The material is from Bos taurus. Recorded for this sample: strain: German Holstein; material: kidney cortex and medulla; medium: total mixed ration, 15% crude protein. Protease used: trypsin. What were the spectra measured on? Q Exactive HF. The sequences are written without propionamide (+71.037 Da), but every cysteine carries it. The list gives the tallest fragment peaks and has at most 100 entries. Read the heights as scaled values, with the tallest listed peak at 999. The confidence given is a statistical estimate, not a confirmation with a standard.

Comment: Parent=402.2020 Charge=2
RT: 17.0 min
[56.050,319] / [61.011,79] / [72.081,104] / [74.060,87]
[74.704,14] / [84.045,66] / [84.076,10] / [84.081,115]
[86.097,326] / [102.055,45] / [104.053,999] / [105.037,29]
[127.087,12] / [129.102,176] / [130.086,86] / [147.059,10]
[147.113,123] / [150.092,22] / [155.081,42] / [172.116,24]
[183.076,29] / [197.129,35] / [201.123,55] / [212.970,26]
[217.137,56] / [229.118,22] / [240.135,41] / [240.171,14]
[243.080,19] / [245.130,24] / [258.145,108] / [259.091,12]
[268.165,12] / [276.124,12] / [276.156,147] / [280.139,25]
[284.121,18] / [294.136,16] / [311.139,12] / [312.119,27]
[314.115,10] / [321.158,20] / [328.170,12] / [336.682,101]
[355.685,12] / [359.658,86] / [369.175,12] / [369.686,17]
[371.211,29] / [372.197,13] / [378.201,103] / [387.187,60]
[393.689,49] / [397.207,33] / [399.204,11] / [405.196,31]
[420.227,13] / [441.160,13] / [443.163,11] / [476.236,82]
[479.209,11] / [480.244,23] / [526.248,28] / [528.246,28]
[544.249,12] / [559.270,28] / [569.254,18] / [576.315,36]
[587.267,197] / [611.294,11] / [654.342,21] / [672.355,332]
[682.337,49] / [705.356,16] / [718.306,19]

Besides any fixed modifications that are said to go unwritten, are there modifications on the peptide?
Yes, it carries dehydration on T3.

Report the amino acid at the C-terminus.
K, lysine.

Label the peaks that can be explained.
147.113 (y1) | 276.156 (y2) | 405.196 (y3) | 476.236 (y4) | 559.270 (y5) | 280.139 (y5^2) | 672.355 (y6) | 336.682 (y6^2) | 245.130 (b2) | 328.170 (b3) | 399.204 (b4) | 528.246 (b5) | 129.102 (y1-H2O) | 130.086 (y1-NH3) | 258.145 (y2-H2O) | 387.187 (y3-H2O) | 654.342 (y6-H2O) | 217.137 (a2) | 371.211 (a4) | 393.689 (parent-NH3^2) | 127.087 (int(T(-18.01)A-CO)) | 155.081 (int(T(-18.01)A)) | 197.129 (int(LT(-18.01))) | 259.091 (int(EE)) | 268.165 (int(LT(-18.01)A)) | 284.121 (int(T(-18.01)AE)) | 397.207 (int(LT(-18.01)AE)) | 84.045 (imm. E-H2O) | 84.081 (imm. K-NH3) | 86.097 (imm. L/I) | 102.055 (imm. E) | 104.053 (imm. M)

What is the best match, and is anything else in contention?
MLT(-18.01)AEEK
Conf.: 85%
Competing matches: none in contention

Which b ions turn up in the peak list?
b2, b3, b4 and b5.

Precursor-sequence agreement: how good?
Against the calculated m/z of 402.2020, the error is -0.1 ppm.

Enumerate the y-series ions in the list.
y1, y2, y3, y4, y5 and y6.

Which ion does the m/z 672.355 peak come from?
m/z 672.355 is labelled y6, which refers to the last 6 residues (LTAEEK), charge 1+.